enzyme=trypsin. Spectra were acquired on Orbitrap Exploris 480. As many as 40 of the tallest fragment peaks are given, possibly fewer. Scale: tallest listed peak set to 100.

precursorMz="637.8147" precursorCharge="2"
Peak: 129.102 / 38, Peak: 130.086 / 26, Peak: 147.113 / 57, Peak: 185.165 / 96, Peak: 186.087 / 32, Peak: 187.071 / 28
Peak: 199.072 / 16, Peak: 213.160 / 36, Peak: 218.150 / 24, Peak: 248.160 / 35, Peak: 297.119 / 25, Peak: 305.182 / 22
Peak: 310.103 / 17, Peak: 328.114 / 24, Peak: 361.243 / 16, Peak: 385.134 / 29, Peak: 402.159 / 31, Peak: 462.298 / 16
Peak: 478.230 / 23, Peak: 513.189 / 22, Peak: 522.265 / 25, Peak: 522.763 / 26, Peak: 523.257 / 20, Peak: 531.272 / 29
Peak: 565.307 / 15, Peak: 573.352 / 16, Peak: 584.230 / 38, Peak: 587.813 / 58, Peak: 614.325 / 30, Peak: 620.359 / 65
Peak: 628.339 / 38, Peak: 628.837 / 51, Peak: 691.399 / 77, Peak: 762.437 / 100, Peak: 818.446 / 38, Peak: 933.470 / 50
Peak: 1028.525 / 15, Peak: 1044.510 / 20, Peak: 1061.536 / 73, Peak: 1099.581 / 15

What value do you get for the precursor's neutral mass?
The m/z less the proton mass (1.00728), all multiplied by 2, is 1273.615 Da.

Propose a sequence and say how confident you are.
(pyro)-QSEGQAASATITK [0.99]

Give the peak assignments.
y8+ 762.437 | y7+ 691.399 | y6+ 620.359 | y1+ 147.113 | y1-H2O+ 129.102 | b6+ 584.230 | y2+ 248.160 | int(SEGQ) 402.159 | b4+ 385.134 | y1-NH3+ 130.086 | b3+ 328.114 | b5+ 513.189 | b3-H2O+ 310.103 | y4+ 462.298 | y3+ 361.243 | b2+ 199.072

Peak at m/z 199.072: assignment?
m/z 199.072: b2+, the first 2 residues (QS), charge 1+.